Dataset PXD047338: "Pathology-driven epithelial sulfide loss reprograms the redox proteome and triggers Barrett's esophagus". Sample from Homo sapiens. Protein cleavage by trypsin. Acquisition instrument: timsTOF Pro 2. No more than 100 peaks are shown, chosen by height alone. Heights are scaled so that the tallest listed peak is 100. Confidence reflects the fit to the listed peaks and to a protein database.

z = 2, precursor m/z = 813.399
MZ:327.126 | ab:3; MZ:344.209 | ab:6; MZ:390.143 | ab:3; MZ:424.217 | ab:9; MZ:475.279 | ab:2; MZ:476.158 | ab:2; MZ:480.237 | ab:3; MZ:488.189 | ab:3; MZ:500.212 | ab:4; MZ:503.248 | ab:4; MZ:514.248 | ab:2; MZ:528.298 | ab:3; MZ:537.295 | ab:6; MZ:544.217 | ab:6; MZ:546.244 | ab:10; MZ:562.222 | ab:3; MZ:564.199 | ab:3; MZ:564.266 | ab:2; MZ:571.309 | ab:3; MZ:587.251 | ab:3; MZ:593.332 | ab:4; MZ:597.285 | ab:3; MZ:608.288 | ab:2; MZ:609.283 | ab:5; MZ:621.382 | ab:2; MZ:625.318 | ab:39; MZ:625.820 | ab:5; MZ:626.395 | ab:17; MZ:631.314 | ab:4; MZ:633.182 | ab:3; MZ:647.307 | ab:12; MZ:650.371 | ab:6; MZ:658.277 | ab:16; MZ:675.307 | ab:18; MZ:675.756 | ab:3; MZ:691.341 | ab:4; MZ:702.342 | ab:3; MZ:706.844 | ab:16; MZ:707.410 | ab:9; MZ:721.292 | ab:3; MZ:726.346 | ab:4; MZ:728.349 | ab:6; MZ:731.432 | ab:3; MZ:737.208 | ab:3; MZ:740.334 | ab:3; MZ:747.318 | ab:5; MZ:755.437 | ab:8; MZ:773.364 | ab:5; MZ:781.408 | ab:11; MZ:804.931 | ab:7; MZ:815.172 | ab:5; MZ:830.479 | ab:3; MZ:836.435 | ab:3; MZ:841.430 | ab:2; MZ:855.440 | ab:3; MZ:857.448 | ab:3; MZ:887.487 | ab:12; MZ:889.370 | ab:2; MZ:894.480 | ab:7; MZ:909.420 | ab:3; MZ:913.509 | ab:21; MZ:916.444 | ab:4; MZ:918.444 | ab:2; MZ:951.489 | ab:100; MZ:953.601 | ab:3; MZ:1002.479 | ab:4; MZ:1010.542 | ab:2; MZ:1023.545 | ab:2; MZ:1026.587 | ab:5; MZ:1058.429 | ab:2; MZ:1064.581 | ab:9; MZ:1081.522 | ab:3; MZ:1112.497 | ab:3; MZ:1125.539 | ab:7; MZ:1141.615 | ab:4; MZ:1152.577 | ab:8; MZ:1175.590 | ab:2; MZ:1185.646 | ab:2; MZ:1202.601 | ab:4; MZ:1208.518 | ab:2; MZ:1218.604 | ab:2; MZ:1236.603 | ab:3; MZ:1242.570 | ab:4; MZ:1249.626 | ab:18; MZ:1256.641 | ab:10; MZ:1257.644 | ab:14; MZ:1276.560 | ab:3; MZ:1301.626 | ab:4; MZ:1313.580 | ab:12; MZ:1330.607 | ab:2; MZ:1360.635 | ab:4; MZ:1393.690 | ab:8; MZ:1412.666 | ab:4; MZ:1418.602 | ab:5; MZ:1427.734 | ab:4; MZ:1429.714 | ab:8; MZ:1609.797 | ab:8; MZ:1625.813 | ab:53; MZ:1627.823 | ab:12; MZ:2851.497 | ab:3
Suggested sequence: MDVSELGESARYLR 90%
Molecular formula: C68H112N20O24S
Theoretical neutral mass: 1624.7879 Da
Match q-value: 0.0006
Source protein: Myosin-7B (MYH7B, A7E2Y1)
Residues: 44-57
Precursor neutral mass: 1624.783 Da
Annotated peaks: 544.22 (b5-H2O), 562.22 (b5), 647.31 (a6), 675.31 (b6), 726.35 (b13(2+)), 894.48 (y7), 951.49 (y8), 1064.58 (y9)
Further peaks fit a co-eluting peptide: TVGIDDLTGEPLIQR, 2+, precursor 813.93. Ions: 626.40 (y5), 755.44 (y6), 913.51 (y8), 1141.62 (y10), 1256.64 (y11)